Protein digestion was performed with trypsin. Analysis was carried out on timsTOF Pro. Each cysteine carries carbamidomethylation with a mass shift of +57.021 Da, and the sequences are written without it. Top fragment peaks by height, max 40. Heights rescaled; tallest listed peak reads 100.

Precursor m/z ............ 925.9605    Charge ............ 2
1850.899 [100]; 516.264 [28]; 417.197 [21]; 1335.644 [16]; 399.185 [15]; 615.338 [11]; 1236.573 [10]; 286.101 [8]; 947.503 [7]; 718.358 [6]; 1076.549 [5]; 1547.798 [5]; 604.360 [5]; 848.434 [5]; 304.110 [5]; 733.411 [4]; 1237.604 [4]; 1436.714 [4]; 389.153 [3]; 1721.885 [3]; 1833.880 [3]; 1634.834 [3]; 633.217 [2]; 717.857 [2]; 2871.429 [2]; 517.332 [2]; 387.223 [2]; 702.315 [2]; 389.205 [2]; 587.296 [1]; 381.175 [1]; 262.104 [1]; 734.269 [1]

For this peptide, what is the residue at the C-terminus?
Lysine, written K.

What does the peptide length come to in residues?
Residues: 16.

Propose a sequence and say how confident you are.
(ac)-SSSLVVCEVDESLKEK
Confidence: almost certain

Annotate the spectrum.
b3-H2O (286.101); b3 (304.110); y3-NH3 (387.223); a4 (389.205); b4-H2O (399.185); b4 (417.197); b5 (516.264); y4 (517.332); y5 (604.360); b6 (615.338); y12++ (717.857); y6 (733.411); y7 (848.434); y8 (947.503); y9 (1076.549); y10 (1236.573); y11 (1335.644); y13 (1547.798); y14 (1634.834); y15 (1721.885); parent (1850.899)

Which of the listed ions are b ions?
b3, b4, b5 and b6.